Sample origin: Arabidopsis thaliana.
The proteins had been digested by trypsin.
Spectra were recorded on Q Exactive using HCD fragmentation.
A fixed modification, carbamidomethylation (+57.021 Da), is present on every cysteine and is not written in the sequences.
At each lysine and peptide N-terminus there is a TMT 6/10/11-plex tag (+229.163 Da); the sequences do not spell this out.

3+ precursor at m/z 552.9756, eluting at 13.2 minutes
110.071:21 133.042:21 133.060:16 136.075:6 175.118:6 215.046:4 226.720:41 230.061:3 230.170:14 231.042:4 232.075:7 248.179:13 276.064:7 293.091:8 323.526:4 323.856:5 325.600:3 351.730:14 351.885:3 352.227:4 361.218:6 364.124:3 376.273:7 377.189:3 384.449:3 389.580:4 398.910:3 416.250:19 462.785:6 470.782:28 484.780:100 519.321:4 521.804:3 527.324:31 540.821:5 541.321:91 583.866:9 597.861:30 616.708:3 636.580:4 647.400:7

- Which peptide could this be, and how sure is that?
  KDEHLIVACN
Probability correct: 0.99

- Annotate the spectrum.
  - 110.071: imm H
- 133.042: imm C(cam)
- 133.060: y1
- 230.170: cleaved tag
- 232.075: AC internal
- 276.064: y2-NH3
- 293.091: y2
- 351.730: b2(2+)
- 352.227: b2(2+) M+1
- 364.124: y3
- 416.250: b3(2+)
- 484.780: b4(2+)
- 541.321: b5(2+)
- 597.861: b6(2+)
- 647.400: b7(2+)

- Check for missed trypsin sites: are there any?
  n = 1; after K1.

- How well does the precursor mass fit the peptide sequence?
  Theoretical m/z 552.9763; mass error -1.3 ppm.